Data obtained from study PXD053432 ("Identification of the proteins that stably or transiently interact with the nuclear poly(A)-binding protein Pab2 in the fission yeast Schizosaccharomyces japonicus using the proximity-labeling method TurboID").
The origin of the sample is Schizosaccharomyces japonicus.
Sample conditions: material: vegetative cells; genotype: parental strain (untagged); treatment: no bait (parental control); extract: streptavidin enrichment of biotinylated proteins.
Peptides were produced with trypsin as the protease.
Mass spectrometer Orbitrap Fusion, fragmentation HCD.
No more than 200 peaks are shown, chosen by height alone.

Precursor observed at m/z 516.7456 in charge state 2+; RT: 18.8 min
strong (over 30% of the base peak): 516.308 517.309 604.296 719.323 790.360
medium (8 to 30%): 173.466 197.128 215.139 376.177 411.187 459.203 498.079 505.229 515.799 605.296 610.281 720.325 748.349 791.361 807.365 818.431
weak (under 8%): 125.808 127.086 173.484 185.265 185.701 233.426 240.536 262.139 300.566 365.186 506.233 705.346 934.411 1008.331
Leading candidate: ELADVENDK
Match probability: 99%
PTMs: none; Chemical formula: C42H69N11O19; Precursor error: -0.5 ppm; Explained intensity: 44%; Bonds covered: 5 of 8; Neutral mass: 1031.477 Da
Fragment assignments: 262.139 is y2; 505.229 is y4; 604.296 is y5; 719.323 is y6; 790.360 is y7; 411.187 is b4-H2O; 215.139 is a2; 506.233 is y4+i; 605.296 is y5+i; 720.325 is y6+i; 791.361 is y7+i